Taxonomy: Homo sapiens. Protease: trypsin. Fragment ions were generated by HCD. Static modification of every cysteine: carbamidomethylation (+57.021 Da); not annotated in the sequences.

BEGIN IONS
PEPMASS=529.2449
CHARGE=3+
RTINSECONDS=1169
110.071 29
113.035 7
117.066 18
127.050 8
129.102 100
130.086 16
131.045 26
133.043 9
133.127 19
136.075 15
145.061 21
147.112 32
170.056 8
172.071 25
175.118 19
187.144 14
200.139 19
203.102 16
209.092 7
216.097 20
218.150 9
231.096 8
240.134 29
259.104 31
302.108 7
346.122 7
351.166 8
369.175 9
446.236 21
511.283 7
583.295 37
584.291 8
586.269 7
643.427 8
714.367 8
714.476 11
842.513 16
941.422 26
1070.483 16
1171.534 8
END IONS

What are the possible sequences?
(carb)-SGNLTEDDKHNNAK
Chance of being right: 99%

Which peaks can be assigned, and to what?
y_1-H2O 129.102
y_5 583.295
y_1 147.112
H immonium 110.071
b_1 131.045
y_4 446.236
y_2-H2O 200.139
y_9 1070.483
y_1-NH3 130.086
y_2 218.150
y_10 1171.534
b_2-H2O 170.056
internal TED 346.122
b_3 302.108
y_10++ 586.269

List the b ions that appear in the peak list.
b1 and b3.